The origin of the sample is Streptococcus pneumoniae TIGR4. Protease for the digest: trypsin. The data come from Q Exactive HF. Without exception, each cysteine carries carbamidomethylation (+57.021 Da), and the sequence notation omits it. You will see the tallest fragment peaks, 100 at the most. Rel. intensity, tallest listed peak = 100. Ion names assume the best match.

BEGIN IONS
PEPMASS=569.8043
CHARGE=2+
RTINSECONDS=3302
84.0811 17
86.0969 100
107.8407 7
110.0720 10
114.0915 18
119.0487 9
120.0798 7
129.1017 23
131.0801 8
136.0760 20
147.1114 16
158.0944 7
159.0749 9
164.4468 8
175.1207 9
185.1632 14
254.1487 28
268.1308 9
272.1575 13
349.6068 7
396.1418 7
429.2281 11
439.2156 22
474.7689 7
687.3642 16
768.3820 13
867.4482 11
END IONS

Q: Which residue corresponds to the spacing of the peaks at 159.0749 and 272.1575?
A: The two peaks differ by 113.0826; this matches leucine or isoleucine (L/I), residue mass 113.0841.

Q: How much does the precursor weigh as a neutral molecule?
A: 1137.594 Da, i.e. (m/z − 1.00728) × 2.

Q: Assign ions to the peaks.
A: y1 +K 147.1114, y3 +YE 439.2156, y7 867.4482, b2 +GT 159.0749, b3 +I 272.1575, y1-H2O 129.1017, b3-H2O 254.1487, a2 131.0801, internal TIVD 429.2281, Imm-K-NH3 84.0811, Imm-L/I 86.0969, Imm-Y 136.0760

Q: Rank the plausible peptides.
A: GTIVDTIYEK
Reliability: 99%
Not ruled out: n/a

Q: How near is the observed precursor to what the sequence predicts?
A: Expected m/z 569.8032; deviation +2.0 ppm.